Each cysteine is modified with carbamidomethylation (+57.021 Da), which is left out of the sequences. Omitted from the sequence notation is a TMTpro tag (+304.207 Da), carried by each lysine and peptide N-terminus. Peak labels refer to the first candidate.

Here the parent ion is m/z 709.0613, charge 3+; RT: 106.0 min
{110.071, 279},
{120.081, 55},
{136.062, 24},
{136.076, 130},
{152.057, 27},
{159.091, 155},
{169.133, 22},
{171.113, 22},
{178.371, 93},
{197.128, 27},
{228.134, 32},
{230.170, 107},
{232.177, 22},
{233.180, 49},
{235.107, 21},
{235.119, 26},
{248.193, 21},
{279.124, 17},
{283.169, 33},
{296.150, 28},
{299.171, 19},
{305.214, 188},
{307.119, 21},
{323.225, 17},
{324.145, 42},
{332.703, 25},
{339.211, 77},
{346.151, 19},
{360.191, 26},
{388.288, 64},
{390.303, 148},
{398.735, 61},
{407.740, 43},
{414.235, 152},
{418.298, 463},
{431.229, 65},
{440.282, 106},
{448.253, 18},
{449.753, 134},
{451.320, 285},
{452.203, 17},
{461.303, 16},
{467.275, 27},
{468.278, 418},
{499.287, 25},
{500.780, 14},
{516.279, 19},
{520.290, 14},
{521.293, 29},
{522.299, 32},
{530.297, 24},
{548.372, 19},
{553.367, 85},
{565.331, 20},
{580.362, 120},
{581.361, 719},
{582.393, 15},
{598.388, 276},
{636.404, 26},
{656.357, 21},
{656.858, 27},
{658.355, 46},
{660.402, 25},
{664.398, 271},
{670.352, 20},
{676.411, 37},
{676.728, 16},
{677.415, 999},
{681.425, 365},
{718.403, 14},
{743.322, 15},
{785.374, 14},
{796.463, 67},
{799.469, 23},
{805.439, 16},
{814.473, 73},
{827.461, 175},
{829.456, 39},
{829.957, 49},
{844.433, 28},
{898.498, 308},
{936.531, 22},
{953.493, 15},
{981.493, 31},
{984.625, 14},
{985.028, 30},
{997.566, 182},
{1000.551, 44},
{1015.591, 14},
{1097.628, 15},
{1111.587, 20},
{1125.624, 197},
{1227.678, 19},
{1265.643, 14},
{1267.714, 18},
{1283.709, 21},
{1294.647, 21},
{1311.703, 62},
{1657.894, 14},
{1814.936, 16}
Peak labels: y1 +K (451.32); y2 +E (580.36); y3 +P (677.42); y3²⁺ (339.21); y4 +H (814.47); y4²⁺ (407.74); y5 +W (1000.55); y5²⁺ (500.78); y7 +VQ (1227.68); y11 (1657.89); y11²⁺ (829.46); b1 +Y (468.28); b2 +P (565.33); b3 +V (664.40); b4 +Y (827.46); b5 +A (898.50); b6 +V (997.57); b7 +Q (1125.62); b8 +W (1311.70); y4-H2O (796.46); y4-H2O²⁺ (398.74); y6-NH3 (1111.59); a1 (440.28); a3 (636.40); a4 (799.47); a7 (1097.63); a8 (1283.71); internal-PV-CO (169.13); internal-AV (171.11); internal-PV (197.13); internal-VQ (228.13); internal-YA (235.11); internal-HP (235.12); internal-WH-CO (296.15); internal-AVQ (299.17); internal-WH (324.15); internal-PVY (360.19); internal-PVYA (431.23); internal-QWH (452.20); internal-PVYAV (530.30); internal-PVYAVQ (658.36); imm H (110.07); imm Y (136.08); imm W (159.09); intact tag (305.21); y11²⁺+i (829.96)
Candidate peptides: {"YPVYAVQWHPEK": "very high"}
Modifications: only the fixed ones
Formula: C90[13C]14H151N19[15N]4O24
Precursor error: -1.5 ppm
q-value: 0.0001
Order not shown by the fragments: none

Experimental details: Origin (species): Mus musculus. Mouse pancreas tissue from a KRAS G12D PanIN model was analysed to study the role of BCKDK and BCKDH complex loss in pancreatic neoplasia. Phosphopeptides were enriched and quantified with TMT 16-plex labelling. Conditions of this sample: material: pancreas tissue; extract: phosphopeptide enrichment (Fe-NTA). Protein cleavage by trypsin. Fragment spectra were generated by HCD and measured on Orbitrap Fusion Lumos.